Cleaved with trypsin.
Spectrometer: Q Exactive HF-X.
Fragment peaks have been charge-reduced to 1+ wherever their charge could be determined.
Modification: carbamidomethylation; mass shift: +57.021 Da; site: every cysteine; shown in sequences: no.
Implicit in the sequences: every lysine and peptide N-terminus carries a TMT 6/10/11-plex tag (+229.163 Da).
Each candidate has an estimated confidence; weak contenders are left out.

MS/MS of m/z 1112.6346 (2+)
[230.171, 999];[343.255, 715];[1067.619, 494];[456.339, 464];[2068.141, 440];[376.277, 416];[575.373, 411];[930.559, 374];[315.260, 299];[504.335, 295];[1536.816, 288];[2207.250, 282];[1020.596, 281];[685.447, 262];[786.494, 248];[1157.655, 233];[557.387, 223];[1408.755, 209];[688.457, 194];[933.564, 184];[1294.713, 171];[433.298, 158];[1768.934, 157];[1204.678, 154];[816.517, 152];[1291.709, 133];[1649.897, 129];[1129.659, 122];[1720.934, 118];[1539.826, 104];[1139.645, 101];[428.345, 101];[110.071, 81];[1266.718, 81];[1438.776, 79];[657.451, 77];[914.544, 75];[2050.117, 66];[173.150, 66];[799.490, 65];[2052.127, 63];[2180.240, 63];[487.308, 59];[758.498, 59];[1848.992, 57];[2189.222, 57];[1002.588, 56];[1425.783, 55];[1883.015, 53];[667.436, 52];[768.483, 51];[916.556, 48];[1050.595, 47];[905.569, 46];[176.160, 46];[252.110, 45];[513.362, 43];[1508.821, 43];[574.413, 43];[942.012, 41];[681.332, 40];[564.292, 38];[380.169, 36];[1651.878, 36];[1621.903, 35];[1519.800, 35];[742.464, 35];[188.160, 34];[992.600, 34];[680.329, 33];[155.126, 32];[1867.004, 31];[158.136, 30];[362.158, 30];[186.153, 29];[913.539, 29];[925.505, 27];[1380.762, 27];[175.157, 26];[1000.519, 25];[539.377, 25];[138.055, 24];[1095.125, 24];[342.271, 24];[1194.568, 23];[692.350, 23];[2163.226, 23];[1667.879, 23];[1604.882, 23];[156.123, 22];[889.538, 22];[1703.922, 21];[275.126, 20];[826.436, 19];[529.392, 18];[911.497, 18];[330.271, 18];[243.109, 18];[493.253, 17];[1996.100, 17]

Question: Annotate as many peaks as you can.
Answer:
376.277: y1+
504.335: y2+
575.373: y3+
688.457: y4+
816.517: y5+
930.559: y6+
1067.619: y7+
1204.678: y8+
1291.709: y9+
1438.776: y10+
1539.826: y11+
1667.879: y12+
1768.934: y13+
343.255: b1+
456.339: b2+
557.387: b3+
685.447: b4+
786.494: b5+
933.564: b6+
1020.596: b7+
1157.655: b8+
1294.713: b9+
1408.755: b10+
1536.816: b11+
1649.897: b12+
1720.934: b13+
1848.992: b14+
487.308: y2-NH3+
799.490: y5-NH3+
913.539: y6-NH3+
1050.595: y7-NH3+
539.377: b3-H2O+
667.436: b4-H2O+
768.483: b5-H2O+
1002.588: b7-H2O+
1139.645: b8-H2O+
1519.800: b11-NH3+
1703.922: b13-NH3+
315.260: a1+
428.345: a2+
529.392: a3+
657.451: a4+
758.498: a5+
905.569: a6+
992.600: a7+
1129.659: a8+
1266.718: a9+
1380.762: a10+
1508.821: a11+
1621.903: a12+
243.109: internal NQ
252.110: internal HN
275.126: internal HH
362.158: internal SHH
380.169: internal HNQ
493.253: internal HNQL
110.071: H immonium
230.171: tag ion

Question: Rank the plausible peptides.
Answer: LITQTFSHHNQLAQK, probability 99%

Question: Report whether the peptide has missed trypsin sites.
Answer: The peptide contains none.

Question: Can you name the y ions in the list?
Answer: y1, y2, y3, y4, y5, y6, y7, y8, y9, y10, y11, y12 and y13.

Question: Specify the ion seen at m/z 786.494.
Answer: The m/z 786.494 peak is b5+, meaning the first 5 residues (LITQT), charge 1+.

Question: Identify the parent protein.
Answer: Nuclear migration protein nudC (NUDC, Q9Y266), residues 54 to 68.